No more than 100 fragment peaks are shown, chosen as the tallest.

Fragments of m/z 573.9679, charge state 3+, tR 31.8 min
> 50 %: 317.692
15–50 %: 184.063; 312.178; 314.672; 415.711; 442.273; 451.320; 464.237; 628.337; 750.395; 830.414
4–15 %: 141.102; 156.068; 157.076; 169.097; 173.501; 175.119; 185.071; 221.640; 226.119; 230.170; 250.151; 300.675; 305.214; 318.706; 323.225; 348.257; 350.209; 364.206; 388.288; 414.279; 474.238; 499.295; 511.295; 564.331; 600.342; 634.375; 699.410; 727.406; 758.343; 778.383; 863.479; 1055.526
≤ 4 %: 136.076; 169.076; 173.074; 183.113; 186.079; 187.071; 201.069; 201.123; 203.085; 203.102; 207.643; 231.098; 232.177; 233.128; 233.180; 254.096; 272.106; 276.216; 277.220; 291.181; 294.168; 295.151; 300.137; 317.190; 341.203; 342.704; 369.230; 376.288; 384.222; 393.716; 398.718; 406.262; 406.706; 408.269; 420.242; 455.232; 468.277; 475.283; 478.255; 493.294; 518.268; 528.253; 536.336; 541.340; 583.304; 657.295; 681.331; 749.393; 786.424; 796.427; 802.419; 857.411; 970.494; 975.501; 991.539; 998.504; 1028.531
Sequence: [TMTpro]-TSAADLVTETDHR, 99%
Calculated monoisotopic mass: 1718.8760 Da | Bond coverage: 10 of 12 | Order taken from the database: A4-D5, T10-D11
What each peak is: 175.12 = y1 | 294.17 = y2-H2O | 295.15 = y2-NH3 | 305.21 = whole tag | 312.18 = y2 | 406.26 = b1 | 475.28 = b2-H2O | 493.29 = b2 | 528.25 = y4 | 536.34 = a3 | 564.33 = b3 | 657.30 = y5 | 750.40 = b5 | 758.34 = y6 | 857.41 = y7 | 863.48 = b6 | 970.49 = y8

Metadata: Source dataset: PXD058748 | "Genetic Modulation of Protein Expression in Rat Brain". The sample was sourced from Rattus norvegicus. The sample: material: whole brain. The digestion used trypsin. Acquisition details: instrument Orbitrap Fusion, fragmentation HCD.